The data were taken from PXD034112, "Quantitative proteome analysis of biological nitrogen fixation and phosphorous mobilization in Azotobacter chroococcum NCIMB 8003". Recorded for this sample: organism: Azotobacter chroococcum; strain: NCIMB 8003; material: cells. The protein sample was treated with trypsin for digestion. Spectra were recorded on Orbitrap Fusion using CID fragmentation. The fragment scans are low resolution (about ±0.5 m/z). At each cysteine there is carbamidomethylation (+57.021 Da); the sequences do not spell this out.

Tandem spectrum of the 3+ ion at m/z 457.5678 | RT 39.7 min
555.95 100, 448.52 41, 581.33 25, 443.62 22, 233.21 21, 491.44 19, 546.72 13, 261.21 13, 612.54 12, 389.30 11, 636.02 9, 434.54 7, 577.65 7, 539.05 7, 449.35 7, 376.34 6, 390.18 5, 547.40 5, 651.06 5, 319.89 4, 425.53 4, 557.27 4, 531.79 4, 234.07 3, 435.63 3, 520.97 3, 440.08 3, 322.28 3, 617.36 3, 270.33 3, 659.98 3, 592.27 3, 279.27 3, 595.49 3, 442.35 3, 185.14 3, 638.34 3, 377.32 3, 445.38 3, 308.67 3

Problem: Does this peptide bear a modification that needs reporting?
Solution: No, none to report.

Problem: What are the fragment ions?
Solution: 448.52 y4, 308.67 y6²⁺ +PA, 491.44 y9²⁺ +LDH, 555.95 y10²⁺ +E, 612.54 y11²⁺ +L, 261.21 b2 +FL, 546.72 y10-H2O²⁺, 233.21 a2, 449.35 y4 M+1

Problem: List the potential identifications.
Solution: FLELDHPASGER (0.99)

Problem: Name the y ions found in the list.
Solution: y4, y6, y9, y10 and y11.

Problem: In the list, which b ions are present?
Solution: b2.

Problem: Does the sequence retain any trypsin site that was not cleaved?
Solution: Missed cleavages: none.

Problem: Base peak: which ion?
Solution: The annotation at m/z 555.95 is y10²⁺, which stands for the last 10 residues (ELDHPASGER), charge 2+.